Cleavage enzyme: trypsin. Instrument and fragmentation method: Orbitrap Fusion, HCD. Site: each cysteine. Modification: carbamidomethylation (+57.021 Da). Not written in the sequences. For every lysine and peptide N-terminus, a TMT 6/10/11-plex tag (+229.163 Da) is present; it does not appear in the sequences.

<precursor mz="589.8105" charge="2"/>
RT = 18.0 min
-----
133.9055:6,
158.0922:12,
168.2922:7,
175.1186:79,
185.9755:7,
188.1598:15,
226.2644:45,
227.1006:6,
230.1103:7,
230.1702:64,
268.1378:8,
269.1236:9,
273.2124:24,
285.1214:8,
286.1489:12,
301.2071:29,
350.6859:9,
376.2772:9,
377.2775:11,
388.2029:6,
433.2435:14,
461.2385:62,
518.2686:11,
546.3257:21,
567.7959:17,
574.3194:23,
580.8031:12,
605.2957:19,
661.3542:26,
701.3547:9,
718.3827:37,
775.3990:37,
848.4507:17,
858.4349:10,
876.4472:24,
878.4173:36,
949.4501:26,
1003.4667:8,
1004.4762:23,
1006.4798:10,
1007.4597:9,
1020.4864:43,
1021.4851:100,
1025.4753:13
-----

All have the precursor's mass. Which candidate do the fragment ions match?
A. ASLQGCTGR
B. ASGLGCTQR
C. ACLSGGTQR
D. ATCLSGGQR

ACLSGGTQR, choice C. Matches among the b and y ions: 3 for A, 5 for B, 11 for C and 4 for D.

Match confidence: 0.99
Fragment assignments: 158.0922 y1-NH3 | 175.1186 y1 | 230.1702 tag ion | 273.2124 a1 | 286.1489 y2-NH3 | 301.2071 b1 | 350.6859 y7-H2O^2 | 433.2435 a2 | 461.2385 b2 | 518.2686 y5 | 546.3257 a3 | 574.3194 b3 | 580.8031 prec-H2O^2 | 605.2957 y6 | 661.3542 b4 | 701.3547 y7-NH3 | 718.3827 b5 | 775.3990 b6 | 848.4507 a7 | 858.4349 b7-H2O | 876.4472 b7 | 878.4173 y8